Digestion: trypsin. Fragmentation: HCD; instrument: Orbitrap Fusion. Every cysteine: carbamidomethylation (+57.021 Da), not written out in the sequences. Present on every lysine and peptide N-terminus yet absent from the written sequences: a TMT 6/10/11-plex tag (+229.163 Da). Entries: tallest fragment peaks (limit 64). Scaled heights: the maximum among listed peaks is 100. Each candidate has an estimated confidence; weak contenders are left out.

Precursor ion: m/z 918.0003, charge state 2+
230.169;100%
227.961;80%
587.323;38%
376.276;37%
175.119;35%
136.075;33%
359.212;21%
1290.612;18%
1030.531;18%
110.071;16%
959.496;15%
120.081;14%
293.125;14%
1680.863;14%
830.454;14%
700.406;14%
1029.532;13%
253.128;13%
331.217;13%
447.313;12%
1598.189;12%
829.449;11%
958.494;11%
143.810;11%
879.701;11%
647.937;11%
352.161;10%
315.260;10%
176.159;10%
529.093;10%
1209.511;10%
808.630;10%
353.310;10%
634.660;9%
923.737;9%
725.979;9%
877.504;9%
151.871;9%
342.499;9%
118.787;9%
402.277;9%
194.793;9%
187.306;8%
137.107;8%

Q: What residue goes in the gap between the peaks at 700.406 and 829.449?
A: Observed 129.043, residue mass 129.043, matched to glutamate (E).

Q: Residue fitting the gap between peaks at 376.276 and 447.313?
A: It works out to 71.037, which fits alanine (A) (residue mass 71.037).

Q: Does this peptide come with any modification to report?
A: No, none to report.

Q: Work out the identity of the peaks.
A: 230.17 intact tag; 587.32 b3; 376.28 y1; 359.21 b1; 700.41 b4; 1029.53 b7; 331.22 a1; 447.31 y2; 829.45 b5; 958.49 b6; 877.50 y6

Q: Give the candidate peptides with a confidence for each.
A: ELDLEEAMEVAK
Conf.: high